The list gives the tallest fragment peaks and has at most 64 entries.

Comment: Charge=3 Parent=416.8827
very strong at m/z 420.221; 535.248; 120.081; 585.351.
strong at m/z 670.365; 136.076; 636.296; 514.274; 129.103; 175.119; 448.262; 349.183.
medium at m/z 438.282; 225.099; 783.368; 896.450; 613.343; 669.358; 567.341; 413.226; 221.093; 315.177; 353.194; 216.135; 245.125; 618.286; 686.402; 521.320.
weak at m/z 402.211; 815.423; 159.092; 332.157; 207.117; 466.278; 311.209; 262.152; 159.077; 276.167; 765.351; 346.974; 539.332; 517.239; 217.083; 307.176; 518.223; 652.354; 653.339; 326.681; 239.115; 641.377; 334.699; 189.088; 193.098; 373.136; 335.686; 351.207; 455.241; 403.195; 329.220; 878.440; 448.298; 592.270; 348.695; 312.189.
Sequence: HSKIFTDASSR (confidence 0.50) or HSKLFTDASSR (confidence 0.50)
Interpreted peaks (best match): y1 (175.12), y2 (262.15), y3 (349.18), y4 (420.22), y5 (535.25), y6 (636.30), y7 (783.37), y8 (896.45), b2 (225.10), b3 (353.19), b4 (466.28), b5 (613.34), b5++ (307.18), y2-NH3 (245.13), y3-NH3 (332.16), y4-H2O (402.21), y4-NH3 (403.20), y5-H2O (517.24), y5-NH3 (518.22), y6-H2O (618.29), y7-H2O (765.35), y8-H2O (878.44), b6-H2O++ (348.70), a4 (438.28), a5 (585.35), internal AS (159.08), internal TD-CO (189.09), internal SK (216.14), internal TD (217.08), internal SKI-H2O (311.21), internal SKI (329.22), imm F (120.08)

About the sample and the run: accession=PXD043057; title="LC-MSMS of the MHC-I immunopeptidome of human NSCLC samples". Taxonomy: Homo sapiens. Experimental condition: material: lung tumor tissue; clinical group: non-small cell lung carcinoma; extract: MHC class I immunoprecipitation (W6/32), eluted peptides. These peptides were analyzed without prior protease digestion. What were the spectra measured on? orbitrap.